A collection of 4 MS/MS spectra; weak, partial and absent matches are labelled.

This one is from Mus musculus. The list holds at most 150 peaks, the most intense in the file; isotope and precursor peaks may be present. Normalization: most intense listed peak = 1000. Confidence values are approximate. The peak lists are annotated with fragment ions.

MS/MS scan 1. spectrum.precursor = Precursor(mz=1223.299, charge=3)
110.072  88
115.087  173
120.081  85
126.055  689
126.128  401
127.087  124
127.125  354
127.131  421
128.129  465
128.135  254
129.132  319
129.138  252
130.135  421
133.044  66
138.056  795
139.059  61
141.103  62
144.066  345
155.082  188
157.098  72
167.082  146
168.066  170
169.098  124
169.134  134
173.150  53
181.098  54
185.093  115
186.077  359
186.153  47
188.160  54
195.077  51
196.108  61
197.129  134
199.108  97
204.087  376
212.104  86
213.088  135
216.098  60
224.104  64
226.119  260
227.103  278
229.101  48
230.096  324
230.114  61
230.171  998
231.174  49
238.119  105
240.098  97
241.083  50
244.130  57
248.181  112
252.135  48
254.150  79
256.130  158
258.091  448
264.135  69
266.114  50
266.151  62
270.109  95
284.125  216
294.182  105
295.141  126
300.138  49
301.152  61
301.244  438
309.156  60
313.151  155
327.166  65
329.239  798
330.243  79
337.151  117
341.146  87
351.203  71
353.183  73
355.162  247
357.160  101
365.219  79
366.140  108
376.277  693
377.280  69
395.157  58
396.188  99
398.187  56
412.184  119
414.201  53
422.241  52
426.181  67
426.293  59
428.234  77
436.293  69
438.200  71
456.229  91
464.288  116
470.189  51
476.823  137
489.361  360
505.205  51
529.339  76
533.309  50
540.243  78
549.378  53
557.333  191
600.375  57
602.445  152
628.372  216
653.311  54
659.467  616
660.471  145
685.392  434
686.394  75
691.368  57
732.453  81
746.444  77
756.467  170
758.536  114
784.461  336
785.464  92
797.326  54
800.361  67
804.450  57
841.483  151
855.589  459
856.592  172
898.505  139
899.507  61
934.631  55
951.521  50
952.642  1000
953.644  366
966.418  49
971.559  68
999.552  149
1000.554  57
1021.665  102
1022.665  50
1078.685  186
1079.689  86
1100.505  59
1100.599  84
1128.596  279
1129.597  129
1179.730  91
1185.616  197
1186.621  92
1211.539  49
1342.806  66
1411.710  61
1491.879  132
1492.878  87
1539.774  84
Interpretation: no reliable match

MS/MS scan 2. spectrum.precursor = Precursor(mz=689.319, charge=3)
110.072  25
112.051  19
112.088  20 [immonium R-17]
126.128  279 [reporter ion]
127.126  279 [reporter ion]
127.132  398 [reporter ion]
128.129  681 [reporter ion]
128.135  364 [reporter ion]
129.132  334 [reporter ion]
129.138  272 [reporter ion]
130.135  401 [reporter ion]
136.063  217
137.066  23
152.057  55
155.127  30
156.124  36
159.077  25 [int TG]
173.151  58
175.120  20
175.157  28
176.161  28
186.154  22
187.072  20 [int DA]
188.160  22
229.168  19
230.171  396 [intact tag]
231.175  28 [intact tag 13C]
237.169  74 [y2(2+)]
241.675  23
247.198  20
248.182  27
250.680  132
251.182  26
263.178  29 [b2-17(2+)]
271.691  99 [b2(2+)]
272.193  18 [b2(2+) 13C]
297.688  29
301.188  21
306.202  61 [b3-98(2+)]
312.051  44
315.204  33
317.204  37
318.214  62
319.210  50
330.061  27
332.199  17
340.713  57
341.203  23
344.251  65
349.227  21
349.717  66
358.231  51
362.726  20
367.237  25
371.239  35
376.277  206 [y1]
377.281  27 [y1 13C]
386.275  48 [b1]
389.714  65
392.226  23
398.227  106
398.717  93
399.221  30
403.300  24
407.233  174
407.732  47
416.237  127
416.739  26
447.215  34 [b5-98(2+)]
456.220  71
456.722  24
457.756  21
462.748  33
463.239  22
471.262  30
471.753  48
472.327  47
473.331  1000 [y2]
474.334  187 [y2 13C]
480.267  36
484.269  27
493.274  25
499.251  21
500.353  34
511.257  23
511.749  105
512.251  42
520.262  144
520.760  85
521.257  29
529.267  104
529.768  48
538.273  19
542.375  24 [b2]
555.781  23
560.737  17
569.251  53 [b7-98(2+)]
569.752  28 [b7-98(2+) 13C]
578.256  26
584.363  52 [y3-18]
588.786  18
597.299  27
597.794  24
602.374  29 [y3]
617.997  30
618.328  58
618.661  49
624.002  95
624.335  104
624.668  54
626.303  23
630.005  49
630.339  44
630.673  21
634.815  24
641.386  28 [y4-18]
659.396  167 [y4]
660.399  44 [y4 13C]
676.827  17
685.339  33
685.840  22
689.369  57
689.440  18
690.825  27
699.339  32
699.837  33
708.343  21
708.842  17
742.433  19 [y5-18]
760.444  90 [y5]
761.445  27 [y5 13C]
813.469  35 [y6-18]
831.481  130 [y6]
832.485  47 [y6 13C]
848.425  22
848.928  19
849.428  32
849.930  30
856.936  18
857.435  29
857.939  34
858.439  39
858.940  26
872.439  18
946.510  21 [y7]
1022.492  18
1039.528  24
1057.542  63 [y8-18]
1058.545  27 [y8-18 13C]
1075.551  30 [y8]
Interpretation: [+229.1629]-RRS[+79.9663]S[+79.9663]DEDATGEPK[+229.1629] (99%)
Bonds covered: 10 of 12 | Organism: Mus musculus

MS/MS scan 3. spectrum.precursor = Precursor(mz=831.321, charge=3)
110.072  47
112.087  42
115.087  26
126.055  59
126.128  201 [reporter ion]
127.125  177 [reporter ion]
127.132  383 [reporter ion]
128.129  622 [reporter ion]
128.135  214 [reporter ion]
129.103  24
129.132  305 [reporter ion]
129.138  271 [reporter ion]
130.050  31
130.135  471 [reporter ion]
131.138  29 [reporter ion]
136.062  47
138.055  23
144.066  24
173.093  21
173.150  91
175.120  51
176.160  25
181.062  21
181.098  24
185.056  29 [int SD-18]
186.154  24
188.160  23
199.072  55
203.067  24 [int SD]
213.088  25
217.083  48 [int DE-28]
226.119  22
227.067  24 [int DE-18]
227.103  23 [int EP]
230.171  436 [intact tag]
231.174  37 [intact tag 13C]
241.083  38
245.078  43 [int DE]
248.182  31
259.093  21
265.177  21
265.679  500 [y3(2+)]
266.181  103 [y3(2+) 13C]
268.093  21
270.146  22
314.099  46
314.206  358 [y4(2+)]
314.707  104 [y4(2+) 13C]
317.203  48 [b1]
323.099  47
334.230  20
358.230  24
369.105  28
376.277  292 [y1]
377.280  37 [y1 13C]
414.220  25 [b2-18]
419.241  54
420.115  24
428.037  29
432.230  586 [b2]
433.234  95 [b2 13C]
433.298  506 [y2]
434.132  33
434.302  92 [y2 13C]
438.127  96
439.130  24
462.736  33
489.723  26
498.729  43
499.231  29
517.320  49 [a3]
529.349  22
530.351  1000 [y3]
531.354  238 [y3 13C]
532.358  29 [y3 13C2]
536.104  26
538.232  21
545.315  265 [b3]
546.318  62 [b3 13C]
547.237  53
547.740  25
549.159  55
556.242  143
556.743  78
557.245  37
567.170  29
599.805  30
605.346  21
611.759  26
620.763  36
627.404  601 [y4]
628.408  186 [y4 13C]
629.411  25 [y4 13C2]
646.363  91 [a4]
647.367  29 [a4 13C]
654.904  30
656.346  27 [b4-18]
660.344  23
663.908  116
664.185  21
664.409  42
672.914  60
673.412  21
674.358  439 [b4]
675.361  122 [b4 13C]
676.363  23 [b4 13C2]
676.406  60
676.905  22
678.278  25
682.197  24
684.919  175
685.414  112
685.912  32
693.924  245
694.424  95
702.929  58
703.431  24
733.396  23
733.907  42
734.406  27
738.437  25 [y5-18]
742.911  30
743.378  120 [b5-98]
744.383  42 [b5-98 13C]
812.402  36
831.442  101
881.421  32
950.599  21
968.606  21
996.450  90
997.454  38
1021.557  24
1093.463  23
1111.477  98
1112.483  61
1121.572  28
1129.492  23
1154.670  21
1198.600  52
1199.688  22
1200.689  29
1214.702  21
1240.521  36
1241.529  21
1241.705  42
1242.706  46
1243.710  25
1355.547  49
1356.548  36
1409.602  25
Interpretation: [+229.1629]-SDIES[+79.9663]S[+79.9663]SDDEDS[+79.9663]EPPGK[+229.1629] (35%); else [+229.1629]-SDIES[+79.9663]SS[+79.9663]DDEDS[+79.9663]EPPGK[+229.1629] (30%); else [+229.1629]-SDIES[+79.9663]S[+79.9663]S[+79.9663]DDEDSEPPGK[+229.1629] (20%); else [+229.1629]-SDIESS[+79.9663]S[+79.9663]DDEDS[+79.9663]EPPGK[+229.1629] (10%)
These differ only in where the modification sits.
Organism: Mus musculus

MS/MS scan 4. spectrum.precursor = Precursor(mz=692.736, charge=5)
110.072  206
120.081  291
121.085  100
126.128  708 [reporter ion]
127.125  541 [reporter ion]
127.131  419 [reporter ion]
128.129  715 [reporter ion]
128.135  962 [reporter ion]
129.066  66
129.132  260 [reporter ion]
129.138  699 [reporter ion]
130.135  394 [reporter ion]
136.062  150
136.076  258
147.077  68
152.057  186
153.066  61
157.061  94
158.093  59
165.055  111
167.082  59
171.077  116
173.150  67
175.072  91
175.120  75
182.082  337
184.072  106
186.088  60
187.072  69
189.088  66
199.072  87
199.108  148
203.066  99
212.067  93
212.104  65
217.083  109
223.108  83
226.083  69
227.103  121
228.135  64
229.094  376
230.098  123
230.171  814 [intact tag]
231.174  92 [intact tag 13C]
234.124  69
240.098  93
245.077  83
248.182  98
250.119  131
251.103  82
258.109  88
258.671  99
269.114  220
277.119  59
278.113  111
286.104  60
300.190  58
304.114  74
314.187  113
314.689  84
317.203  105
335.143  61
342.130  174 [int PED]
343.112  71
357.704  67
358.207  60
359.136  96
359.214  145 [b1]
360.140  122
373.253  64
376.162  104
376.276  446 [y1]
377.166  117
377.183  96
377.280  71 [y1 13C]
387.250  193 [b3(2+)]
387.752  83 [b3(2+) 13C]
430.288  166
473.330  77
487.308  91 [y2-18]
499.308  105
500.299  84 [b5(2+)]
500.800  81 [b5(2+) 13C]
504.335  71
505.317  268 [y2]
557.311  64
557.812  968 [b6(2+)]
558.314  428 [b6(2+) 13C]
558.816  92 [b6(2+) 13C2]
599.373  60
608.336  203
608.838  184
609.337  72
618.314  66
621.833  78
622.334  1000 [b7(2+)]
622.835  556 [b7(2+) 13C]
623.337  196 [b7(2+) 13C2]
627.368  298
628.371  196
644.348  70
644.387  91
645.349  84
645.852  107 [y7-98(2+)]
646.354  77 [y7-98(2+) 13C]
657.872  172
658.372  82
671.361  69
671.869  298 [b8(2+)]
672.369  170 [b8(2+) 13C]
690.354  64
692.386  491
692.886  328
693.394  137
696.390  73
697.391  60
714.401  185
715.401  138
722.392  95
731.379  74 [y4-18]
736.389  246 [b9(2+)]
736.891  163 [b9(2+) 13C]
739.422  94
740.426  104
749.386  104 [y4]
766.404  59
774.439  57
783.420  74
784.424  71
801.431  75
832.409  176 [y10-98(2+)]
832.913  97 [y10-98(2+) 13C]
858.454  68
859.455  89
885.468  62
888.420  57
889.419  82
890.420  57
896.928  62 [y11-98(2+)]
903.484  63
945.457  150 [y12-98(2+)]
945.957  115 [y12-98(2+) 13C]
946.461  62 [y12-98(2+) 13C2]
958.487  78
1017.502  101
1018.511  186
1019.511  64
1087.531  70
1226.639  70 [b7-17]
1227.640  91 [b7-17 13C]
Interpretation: [+229.1629]-EGK[+229.1629]PEDEVEPEDEEK[+229.1629]S[+79.9663]DEDEK[+229.1629] picked at isotope +1 (99%)
Bonds covered: 10 of 20 | Organism: Mus musculus